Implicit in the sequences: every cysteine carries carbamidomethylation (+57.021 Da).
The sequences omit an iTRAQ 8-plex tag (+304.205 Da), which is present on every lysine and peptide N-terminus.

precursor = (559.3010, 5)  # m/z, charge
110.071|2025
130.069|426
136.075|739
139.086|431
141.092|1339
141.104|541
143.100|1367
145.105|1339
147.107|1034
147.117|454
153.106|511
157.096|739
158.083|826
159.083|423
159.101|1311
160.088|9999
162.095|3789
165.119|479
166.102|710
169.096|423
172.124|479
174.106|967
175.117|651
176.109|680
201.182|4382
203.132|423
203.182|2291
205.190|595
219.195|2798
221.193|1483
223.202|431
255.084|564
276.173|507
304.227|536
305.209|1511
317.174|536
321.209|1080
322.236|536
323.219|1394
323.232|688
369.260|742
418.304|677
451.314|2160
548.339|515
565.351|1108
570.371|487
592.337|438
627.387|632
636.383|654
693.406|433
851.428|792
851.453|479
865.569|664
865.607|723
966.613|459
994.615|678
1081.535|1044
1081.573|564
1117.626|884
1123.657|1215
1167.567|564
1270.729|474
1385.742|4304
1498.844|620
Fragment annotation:
451.314	y1
565.351	y2
369.260	b1(2+)
865.569	b2
994.615	b3
1123.657	b4
1270.729	b5
1385.742	b6
1498.844	b7
548.339	y2-NH3
966.613	a3
Best hit: KQEEFDIANNGSSQANK
Assignment confidence: very strong, 99%
Molecular formula: C98[13C]21H194N33[15N]3O40
Monoisotopic mass: 2791.4869 Da
Precursor mass error: -6.5 ppm
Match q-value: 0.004
Residues whose order the peaks leave open: A8-A15

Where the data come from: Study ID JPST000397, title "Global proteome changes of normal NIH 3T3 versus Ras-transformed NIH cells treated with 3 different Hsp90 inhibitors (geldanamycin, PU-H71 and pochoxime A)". The origin of the sample is Mus musculus. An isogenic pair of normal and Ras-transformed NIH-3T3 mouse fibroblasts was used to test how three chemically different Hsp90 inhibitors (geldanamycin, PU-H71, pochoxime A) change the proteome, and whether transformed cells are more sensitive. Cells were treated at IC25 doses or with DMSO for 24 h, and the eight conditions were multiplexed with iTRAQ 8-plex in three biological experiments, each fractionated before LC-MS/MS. Sample conditions: material: cultured fibroblast cells; time: 24 h treatment; medium: DMEM with 10% fetal bovine serum; mixed in run: normal NIH-3T3 and Ras-transformed NIH-3T3 cells treated with vehicle (DMSO), geldanamycin, PU-H71 or pochoxime A. The digesting enzyme was trypsin. The instrument used was TripleTOF 5600.